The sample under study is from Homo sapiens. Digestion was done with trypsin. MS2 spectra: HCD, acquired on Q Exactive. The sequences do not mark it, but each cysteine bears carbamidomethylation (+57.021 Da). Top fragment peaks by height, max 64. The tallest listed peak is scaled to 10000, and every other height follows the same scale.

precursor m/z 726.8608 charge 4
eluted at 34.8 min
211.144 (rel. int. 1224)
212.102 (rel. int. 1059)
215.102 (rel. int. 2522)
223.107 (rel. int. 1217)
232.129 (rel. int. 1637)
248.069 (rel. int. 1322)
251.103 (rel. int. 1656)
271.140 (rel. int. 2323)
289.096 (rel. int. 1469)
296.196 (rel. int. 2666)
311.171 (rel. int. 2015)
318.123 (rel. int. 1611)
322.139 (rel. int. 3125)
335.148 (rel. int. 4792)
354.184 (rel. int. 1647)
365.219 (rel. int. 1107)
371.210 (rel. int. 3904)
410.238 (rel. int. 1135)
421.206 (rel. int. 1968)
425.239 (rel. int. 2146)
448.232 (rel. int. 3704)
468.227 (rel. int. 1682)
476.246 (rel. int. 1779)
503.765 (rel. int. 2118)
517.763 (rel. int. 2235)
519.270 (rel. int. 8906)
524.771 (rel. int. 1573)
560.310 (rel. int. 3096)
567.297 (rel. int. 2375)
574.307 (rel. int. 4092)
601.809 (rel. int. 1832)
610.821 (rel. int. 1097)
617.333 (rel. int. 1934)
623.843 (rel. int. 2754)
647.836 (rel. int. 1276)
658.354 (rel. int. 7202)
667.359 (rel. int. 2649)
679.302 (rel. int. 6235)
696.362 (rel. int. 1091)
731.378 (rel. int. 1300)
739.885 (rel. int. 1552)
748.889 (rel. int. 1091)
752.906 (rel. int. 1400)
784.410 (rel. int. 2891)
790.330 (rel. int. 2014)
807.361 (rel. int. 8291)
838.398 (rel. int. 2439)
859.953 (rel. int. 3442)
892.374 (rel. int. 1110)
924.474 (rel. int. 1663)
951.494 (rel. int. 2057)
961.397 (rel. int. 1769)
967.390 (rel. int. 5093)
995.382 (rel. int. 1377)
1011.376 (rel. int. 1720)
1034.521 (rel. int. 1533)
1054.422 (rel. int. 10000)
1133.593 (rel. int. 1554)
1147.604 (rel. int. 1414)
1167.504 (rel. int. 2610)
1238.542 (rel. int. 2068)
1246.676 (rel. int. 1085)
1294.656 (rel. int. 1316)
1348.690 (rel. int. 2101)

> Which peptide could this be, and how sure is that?
1) LPGCPRGVNPVVSYAVALSCQCALCR (prob. 99%)

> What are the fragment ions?
211.144 b2, 212.102 internal NP, 223.107 internal SY-CO, 248.069 internal SC, 251.103 internal SY, 271.140 internal GVN, 289.096 internal CQ, 296.196 internal PVV, 311.171 internal VNP, 318.123 y2-NH3, 322.139 internal SYA, 335.148 y2, 410.238 internal VNPV, 421.206 internal VSYA, 448.232 y3, 476.246 b9 2+, 519.270 y4, 524.771 b10 2+, 574.307 b11 2+, 617.333 internal PVVSYA, 623.843 b12 2+, 658.354 b13-H2O 2+, 667.359 b13 2+, 679.302 y5, 739.885 b14-H2O 2+, 748.889 b14 2+, 784.410 b15 2+, 790.330 y6-NH3, 807.361 y6, 951.494 b9, 967.390 y7, 1054.422 y8, 1147.604 b11, 1167.504 y9, 1238.542 y10, 1246.676 b12